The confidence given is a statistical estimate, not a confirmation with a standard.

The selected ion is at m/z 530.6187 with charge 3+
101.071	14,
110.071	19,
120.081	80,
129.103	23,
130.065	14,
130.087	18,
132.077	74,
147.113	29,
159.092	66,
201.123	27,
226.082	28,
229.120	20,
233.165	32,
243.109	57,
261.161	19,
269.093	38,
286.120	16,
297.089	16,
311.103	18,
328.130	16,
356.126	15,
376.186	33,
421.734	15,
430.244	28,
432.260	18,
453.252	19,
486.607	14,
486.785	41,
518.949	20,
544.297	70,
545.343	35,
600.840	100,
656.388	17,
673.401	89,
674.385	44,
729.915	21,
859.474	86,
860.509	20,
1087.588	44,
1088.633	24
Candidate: NQFLDIWQLREK
ID confidence: almost certain
PTMs: none
Monoisotopic mass: 1588.8362 Da
Backbone bonds with an ion: 9 of 11
Measured neutral mass: 1588.834 Da
Order not shown by the fragments: N1-Q2, R10-E11
Peak annotations:
- 600.840: y(9) 2+
- 673.401: y(5)
- 859.474: y(6)
- 120.081: imm(F)
- 544.297: y(8) 2+
- 159.092: imm(W)
- 243.109: b(2)
- 1087.588: y(8)
- 674.385: y(10) 2+
- 486.785: y(7) 2+
- 545.343: y(4)
- 376.186: int. FLD
- 233.165: int. FL-CO
- 147.113: y(1)
- 430.244: y(6) 2+
- 226.082: b(2)-NH3
- 201.123: int. LD-CO
- 129.103: y(1)-H2O
- 229.120: int. LD
- 261.161: int. FL
- 130.087: y(1)-NH3
- 432.260: y(3)
- 421.734: y(6)-NH3 2+
- 101.071: imm(Q)

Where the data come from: The biological material was derived from Homo sapiens. Proteolysis: trypsin. Fragmentation method: HCD.